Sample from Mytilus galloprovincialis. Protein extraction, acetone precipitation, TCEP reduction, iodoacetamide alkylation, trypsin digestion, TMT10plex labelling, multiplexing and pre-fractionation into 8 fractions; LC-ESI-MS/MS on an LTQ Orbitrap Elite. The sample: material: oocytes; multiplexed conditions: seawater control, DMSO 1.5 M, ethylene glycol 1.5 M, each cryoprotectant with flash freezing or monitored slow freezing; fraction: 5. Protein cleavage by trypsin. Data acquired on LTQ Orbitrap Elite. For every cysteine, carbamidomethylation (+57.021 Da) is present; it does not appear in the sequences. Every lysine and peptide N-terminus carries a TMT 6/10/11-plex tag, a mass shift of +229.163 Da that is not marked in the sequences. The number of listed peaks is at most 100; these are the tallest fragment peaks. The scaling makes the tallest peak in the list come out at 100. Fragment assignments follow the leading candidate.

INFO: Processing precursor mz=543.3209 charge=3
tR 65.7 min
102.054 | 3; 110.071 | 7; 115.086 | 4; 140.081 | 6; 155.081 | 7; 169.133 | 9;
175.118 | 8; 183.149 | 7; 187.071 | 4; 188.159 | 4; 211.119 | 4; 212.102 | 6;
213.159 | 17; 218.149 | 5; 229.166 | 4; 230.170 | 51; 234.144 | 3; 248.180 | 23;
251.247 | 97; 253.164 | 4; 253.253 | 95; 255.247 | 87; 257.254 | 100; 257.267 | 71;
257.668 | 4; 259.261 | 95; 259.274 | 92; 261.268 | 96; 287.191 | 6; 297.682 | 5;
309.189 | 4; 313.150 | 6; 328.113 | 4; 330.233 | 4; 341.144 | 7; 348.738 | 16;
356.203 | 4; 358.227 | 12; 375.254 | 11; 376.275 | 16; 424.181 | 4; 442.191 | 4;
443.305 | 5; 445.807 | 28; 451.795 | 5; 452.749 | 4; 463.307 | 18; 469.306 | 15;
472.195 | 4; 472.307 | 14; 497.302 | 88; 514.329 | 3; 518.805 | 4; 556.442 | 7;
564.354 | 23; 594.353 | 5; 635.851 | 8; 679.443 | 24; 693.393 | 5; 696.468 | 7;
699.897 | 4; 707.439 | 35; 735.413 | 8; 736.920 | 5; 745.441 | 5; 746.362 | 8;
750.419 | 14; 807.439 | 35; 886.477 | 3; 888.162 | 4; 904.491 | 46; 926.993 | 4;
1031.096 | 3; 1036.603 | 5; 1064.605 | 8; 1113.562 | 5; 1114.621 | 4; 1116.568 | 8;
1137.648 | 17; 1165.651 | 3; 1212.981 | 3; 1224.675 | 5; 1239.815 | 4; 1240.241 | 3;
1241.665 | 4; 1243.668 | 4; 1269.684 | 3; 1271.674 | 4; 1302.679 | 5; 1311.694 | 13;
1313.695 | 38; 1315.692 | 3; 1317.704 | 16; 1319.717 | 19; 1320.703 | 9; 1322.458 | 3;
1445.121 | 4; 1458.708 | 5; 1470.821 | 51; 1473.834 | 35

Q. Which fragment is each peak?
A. 102.05 is imm E | 230.17 is cleaved tag | 257.67 is b(3)^2+ | 287.19 is b(1) | 297.68 is b(4)-NH3^2+ | 330.23 is a(2) | 358.23 is b(2) | 376.28 is y(1) | 452.75 is y(7)^2+ | 463.31 is y(2) | 497.30 is b(3)-NH3 | 514.33 is b(3) | 564.35 is y(3) | 594.35 is b(4)-NH3 | 693.39 is y(4) | 707.44 is b(5)-NH3 | 750.42 is y(5) | 807.44 is y(6) | 886.48 is y(7)-H2O | 904.49 is y(7) | 1036.60 is a(9) | 1064.61 is b(9) | 1114.62 is y(9) | 1137.65 is a(10) | 1165.65 is b(10)

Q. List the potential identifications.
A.
  GARPLPGGETSK: confident

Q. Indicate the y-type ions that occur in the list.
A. y1, y2, y3, y4, y5, y6, y7 and y9.